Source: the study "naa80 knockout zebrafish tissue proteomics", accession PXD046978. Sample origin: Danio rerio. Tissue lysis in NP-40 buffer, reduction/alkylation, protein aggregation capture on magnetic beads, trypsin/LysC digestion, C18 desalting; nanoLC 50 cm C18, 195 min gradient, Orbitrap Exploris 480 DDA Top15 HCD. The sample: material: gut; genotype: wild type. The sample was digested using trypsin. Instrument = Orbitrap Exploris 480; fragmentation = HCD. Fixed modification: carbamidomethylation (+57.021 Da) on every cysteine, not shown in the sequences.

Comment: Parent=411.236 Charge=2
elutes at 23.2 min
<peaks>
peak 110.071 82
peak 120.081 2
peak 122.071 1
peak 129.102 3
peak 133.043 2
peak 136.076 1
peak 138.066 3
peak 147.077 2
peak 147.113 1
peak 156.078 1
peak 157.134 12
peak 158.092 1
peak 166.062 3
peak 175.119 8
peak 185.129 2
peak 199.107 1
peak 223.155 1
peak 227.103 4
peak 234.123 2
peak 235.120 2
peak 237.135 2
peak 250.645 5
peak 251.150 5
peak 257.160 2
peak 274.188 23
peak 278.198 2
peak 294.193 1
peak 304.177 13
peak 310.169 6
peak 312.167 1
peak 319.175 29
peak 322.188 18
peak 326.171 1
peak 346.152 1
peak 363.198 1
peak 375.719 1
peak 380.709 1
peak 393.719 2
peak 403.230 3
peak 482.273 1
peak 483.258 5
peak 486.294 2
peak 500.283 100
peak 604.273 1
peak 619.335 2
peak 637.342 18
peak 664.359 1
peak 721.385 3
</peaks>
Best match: ALHPEVR - near certain, 99%
Chemical formula: C36H60N12O10; Calculated mass: 820.4555 Da
Fragment assignments:
mz,ion
175.12,y(1) +R
274.19,y(2) +V
403.23,y(3) +E
500.28,y(4) +P
250.65,y(4)^2
637.34,y(5) +H
319.18,y(5)^2
375.72,y(6)^2 +L
185.13,b(2) +AL
322.19,b(3) +H
158.09,y(1)-17
257.16,y(2)-17
482.27,y(4)-18
483.26,y(4)-17
619.34,y(5)-18
310.17,y(5)-18^2
304.18,b(3)-18
157.13,a(2)
294.19,a(3)
199.11,int(PE-28)
223.16,int(LH-28)
227.10,int(PE)
235.12,int(HP)
251.15,int(LH)
326.17,int(PEV)
110.07,immonium H